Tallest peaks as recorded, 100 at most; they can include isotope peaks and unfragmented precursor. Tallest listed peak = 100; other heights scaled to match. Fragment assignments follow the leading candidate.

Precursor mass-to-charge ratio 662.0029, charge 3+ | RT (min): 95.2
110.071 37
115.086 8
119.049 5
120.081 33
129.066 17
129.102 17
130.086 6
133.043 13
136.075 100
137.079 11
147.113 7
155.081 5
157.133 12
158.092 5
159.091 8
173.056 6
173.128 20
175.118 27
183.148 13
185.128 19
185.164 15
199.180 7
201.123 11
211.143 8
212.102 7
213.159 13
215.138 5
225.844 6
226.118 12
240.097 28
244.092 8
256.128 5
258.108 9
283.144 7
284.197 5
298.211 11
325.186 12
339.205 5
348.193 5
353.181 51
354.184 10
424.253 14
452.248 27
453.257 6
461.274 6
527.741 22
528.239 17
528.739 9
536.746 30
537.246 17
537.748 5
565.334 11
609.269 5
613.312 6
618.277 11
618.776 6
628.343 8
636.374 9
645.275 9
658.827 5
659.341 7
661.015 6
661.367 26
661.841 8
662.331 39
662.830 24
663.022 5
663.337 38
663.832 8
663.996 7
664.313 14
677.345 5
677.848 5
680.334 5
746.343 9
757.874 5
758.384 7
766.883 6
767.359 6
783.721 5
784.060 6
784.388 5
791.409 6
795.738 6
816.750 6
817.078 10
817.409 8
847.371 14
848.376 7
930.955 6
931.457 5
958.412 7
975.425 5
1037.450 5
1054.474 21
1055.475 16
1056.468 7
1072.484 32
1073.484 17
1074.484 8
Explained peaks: -
Peptide: no reliable match
Observed mass: 1982.987 Da

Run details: Sample source (organism): Homo sapiens. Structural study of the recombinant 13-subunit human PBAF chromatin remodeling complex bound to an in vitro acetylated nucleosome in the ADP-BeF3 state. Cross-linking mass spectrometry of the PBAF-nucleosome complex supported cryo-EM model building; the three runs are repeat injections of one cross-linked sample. Conditions of this sample: strain: Expi293F; material: purified recombinant PBAF complex bound to acetylated nucleosome; treatment: DSS cross-linking with ADP-BeF3. Enzyme: trypsin. Recorded with HCD fragmentation (instrument: Q Exactive).